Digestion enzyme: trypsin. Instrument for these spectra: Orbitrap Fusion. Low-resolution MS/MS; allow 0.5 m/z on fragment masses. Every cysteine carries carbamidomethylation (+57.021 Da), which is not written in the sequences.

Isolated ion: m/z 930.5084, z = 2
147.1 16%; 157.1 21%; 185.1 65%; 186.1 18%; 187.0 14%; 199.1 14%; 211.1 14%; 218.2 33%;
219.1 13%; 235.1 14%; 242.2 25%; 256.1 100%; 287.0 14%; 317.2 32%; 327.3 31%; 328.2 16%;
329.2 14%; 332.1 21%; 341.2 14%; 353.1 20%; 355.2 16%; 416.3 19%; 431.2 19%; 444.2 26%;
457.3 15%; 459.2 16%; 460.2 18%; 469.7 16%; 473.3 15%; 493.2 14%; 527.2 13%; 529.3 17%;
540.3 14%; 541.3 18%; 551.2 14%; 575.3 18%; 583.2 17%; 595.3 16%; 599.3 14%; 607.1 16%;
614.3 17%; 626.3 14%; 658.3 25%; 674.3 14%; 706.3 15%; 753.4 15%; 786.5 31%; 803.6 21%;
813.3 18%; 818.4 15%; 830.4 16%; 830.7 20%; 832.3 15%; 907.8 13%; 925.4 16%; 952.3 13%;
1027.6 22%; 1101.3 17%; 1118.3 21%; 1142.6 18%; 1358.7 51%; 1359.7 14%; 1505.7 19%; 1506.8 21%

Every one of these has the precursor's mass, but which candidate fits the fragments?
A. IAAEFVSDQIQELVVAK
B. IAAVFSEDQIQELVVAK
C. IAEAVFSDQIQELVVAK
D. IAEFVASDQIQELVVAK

Answer B: IAAVFSEDQIQELVVAK. The b and y ion matches total 11 for A, 15 for B, 10 for C and 10 for D.

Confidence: 0.99
Marked peaks: 256.1 b3, 185.1 b2, 1358.7 y12, 218.2 y2, 317.2 y3, 327.3 a4, 786.5 y7, 658.3 y6, 1027.6 y9, 1506.8 y13 iso1, 157.1 a2, 1505.7 y13, 416.3 y4, 1142.6 y10, 529.3 y5, 147.1 y1, 355.2 b4, 753.4 y13++, 1359.7 y12 iso1